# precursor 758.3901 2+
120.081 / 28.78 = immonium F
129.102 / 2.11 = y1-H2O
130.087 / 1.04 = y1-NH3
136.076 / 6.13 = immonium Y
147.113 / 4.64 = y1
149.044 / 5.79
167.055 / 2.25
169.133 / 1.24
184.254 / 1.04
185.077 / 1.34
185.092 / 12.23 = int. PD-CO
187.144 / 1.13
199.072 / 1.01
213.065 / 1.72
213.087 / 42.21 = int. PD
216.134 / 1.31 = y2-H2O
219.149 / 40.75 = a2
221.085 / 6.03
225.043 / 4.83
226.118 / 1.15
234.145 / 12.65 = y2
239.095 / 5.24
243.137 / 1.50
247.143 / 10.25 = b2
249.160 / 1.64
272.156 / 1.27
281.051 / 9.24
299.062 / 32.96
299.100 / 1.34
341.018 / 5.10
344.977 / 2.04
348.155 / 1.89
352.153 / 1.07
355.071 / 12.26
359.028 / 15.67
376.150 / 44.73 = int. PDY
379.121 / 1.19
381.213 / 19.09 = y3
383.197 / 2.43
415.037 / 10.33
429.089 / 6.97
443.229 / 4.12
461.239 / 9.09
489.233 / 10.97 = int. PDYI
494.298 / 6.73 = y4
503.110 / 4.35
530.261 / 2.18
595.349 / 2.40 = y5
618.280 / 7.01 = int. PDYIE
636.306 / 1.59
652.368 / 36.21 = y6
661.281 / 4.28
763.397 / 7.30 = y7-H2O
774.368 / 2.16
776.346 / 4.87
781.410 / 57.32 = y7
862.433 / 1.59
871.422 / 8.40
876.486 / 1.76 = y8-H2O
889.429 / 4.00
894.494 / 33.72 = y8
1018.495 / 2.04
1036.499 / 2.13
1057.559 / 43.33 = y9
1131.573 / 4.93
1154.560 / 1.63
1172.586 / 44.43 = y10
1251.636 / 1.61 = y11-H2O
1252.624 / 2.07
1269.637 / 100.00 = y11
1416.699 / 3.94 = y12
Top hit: VFPDYIEGTIFSK, 99%
Mods: none
Elemental formula: C73H106N14O21
Calculated monoisotopic mass: 1514.7657 Da
Error: -0.0 ppm
Intensity explained: 75%
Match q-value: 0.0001
Source protein: Delta(24)-sterol reductase (LOC113501990, A0A7E5WFF5)
Position in protein: 256-268

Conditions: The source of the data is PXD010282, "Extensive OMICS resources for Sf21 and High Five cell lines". Species in the dataset: Spodoptera frugiperda and Trichoplusia ni. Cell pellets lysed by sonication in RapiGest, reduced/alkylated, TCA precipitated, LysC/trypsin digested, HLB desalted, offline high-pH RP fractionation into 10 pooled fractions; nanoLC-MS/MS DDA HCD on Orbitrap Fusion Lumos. Digestion protease: trypsin. Multiply charged fragments may be listed at their singly charged m/z, since the data were charge-deconvoluted.